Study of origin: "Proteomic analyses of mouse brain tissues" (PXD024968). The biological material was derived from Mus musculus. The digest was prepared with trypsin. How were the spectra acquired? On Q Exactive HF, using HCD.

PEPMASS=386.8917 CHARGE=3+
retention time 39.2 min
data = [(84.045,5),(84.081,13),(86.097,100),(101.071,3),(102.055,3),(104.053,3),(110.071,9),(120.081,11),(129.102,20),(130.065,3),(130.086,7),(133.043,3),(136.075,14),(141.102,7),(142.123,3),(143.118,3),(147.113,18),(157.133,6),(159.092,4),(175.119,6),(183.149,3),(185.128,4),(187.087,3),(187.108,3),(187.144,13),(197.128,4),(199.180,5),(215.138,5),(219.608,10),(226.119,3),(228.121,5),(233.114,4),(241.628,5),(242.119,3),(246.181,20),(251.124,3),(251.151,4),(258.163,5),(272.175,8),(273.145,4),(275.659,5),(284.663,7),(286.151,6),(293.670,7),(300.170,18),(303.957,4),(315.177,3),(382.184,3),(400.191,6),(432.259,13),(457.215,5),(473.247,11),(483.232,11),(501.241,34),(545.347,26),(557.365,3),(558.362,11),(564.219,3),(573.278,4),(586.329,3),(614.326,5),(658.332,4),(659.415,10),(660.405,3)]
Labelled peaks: {"y_1 +K": 147.11, "y_2 +V": 246.18, "y_3 +W": 432.26, "y_4 +L": 545.35, "b_2 +ER": 286.15, "b_3 +N": 400.19, "b_4 +T": 501.24, "b_4++": 251.12, "b_5 +I": 614.33, "y_1-H2O": 129.10, "y_1-NH3": 130.09, "b_3-H2O": 382.18, "b_4-H2O": 483.23, "b_4-H2O++": 242.12, "a_1": 102.06, "a_4": 473.25, "a_5": 586.33, "internal TI-CO": 187.14, "internal TI-H2O": 197.13, "internal TI": 215.14, "internal LW-CO": 272.18, "internal LW": 300.17, "imm E-H2O": 84.05, "imm K-NH3": 84.08, "imm L/I": 86.10, "imm W": 159.09}
Peptide matches: {"ERNTILWVK": 0.99}
PTMs: none | Chemical formula: C53H87N15O14 | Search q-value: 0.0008 | Protein's organism: Mus musculus | Order not fixed by the main ion series: E1-R2